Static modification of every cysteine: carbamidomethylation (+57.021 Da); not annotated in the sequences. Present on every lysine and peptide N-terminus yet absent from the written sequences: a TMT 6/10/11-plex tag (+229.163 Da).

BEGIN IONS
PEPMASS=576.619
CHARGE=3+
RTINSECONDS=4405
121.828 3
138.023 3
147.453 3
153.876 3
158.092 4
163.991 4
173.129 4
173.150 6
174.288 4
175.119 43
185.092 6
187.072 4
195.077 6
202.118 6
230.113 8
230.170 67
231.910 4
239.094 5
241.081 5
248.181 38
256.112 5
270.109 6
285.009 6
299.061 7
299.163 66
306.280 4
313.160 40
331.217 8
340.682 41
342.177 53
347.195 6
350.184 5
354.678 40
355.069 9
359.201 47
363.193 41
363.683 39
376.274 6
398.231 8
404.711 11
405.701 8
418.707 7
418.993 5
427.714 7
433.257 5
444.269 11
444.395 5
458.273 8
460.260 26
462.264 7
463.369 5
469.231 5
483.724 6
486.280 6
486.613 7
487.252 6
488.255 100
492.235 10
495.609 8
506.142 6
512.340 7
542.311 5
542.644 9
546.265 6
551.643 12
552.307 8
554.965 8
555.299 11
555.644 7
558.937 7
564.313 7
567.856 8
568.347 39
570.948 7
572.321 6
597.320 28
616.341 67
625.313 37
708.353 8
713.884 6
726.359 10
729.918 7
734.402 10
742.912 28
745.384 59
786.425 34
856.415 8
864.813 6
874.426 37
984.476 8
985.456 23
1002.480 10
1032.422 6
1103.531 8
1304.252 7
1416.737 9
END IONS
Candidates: {"EEHTQEEGTVPSR": 0.99}
Elemental formula: C68[13C]4H115N20[15N]O28 | Calculated monoisotopic mass: 1726.8325 Da | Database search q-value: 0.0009 | Protein: ETS translocation variant 3 (ETV3, P41162) | Location: 401-413 | Precursor neutral mass: 1726.835 Da
Fragment annotation:
- y1-NH3, 158.09
- y1, 175.12
- internal-PS, 185.09
- internal-EG, 187.07
- internal-TQ-CO, 202.12
- internal-TQ, 230.11
- intact tag, 230.17
- b3²⁺, 313.16
- a1, 331.22
- y3-NH3, 342.18
- b4-H2O²⁺, 354.68
- y3, 359.20
- b4²⁺, 363.68
- b5-H2O²⁺, 418.71
- b5²⁺, 427.71
- y4, 458.27
- a2, 460.26
- b6-NH3²⁺, 483.72
- b2, 488.26
- b6²⁺, 492.24
- prec-NH3³⁺, 570.95
- a3, 597.32
- y6, 616.34
- b3, 625.31
- b4-H2O, 708.35
- b4, 726.36
- y7, 745.38
- y8-H2O, 856.42
- y8, 874.43
- y9-H2O, 984.48
- y9-NH3, 985.46
- y9, 1002.48
- y10, 1103.53

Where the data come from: Origin (species): Homo sapiens. Conditions of this sample: material: lung tissue; clinical group: never-smoker lung adenocarcinoma without EGFR or ALK alteration; extract: tryptic peptides, high-pH reversed-phase fraction, global proteome; fraction: 12. The enzyme used for digestion was trypsin. Instrument: Q Exactive (fragmentation by HCD).